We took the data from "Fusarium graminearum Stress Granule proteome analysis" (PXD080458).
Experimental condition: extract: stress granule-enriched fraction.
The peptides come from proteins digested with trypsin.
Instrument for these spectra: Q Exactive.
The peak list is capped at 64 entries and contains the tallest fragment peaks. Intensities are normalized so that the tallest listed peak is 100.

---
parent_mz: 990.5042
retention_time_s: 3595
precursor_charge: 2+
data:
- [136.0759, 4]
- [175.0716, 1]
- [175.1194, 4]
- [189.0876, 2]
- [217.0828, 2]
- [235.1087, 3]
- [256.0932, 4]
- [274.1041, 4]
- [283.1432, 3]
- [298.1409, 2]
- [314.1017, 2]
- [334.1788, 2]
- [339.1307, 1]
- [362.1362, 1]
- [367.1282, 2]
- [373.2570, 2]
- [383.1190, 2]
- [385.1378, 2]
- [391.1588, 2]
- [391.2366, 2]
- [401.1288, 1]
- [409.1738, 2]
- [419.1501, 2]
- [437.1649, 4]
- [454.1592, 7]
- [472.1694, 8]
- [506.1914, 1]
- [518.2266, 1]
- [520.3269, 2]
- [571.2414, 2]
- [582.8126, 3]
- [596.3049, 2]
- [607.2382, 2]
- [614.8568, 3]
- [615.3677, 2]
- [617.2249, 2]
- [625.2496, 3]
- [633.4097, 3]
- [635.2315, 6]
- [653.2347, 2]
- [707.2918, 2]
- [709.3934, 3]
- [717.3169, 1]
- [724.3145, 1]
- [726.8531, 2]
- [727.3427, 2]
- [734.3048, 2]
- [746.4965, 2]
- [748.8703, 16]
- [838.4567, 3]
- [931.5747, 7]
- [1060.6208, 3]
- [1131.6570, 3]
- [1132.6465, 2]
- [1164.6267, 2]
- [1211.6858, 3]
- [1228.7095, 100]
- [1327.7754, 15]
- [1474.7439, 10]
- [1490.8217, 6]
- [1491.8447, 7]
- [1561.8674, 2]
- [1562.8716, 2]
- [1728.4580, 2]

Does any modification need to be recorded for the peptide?
Modifications to report: none.

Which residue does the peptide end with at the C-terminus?
That is arginine (R).

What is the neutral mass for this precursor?
1978.994 Da, where the mass equals 2 times (m/z − 1.00728).

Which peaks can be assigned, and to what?
175.1194 is y1, 373.2570 is y3, 520.3269 is y4, 633.4097 is y5, 746.4965 is y6, 931.5747 is y8, 1060.6208 is y9, 1131.6570 is y10, 1228.7095 is y11, 614.8568 is y11++, 1327.7754 is y12, 1561.8674 is y14, 217.0828 is b2, 1211.6858 is y11-NH3, 314.1017 is b3-H2O, 401.1288 is b4-H2O, 472.1694 is b5-H2O, 635.2315 is b6-H2O, 734.3048 is b7-H2O, 189.0876 is a2, 235.1087 is AY internal, 256.0932 is DSA-H2O internal, 274.1041 is DSA internal, 298.1409 is PAE internal, 334.1788 is AYV internal, 437.1649 is DSAY internal, 596.3049 is PAEANL internal, 136.0759 is Y immonium, 1562.8716 is y14 13C

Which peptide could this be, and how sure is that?
* SEDSAYVPAEANLIFVVR | near certain, 99%